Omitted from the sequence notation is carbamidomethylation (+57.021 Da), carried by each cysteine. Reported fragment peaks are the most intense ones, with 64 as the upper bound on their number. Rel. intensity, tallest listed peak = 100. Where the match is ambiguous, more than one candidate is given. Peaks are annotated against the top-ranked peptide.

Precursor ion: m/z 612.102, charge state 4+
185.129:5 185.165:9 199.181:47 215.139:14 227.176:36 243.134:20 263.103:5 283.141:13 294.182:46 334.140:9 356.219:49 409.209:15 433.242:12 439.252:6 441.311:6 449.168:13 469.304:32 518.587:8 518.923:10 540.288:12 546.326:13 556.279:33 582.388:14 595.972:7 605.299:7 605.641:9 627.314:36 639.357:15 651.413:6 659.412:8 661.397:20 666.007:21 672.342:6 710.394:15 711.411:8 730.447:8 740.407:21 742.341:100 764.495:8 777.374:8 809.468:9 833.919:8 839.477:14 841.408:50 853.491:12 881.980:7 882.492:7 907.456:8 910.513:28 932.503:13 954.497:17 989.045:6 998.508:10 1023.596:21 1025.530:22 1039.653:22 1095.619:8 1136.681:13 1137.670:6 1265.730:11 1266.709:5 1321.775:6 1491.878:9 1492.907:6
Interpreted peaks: 185.13: int. AL, 199.18: a2, 215.14: int. LT, 227.18: b2, 243.13: int. LE, 263.10: int. FD, 283.14: int. PNA, 294.18: y2, 334.14: int. DAF, 356.22: b3, 409.21: y3, 441.31: a4, 449.17: int. DAFD, 469.30: b4, 556.28: y4, 582.39: b5, 627.31: y5, 661.40: b12^2+, 740.41: y20^3+, 742.34: y6, 764.50: b7-H2O, 841.41: y7, 881.98: y16^2+, 932.50: y17^2+, 954.50: y8, 989.05: y18^2+, 1025.53: y9, 1039.65: b9, 1321.78: b12
Peptide: ILELLTVTRPNAVALVDAFDFK
Probability correct: 0.99
Competing matches: n/a
Modified residues: none; Theoretical neutral mass: 2444.3679 Da; Matched intensity: 65%; Cleavages seen: 15 of 21; Precursor neutral mass: 2444.379 Da; Order not fixed by the main ion series: V7-R9, P10-A12, F21-K22

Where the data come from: Sample from Mus musculus. Experimental condition: material: primary hepatocytes; genotype: liver-specific Cluh knockout. The proteins underwent trypsin digestion. Fragment spectra were generated by HCD and measured on Q Exactive.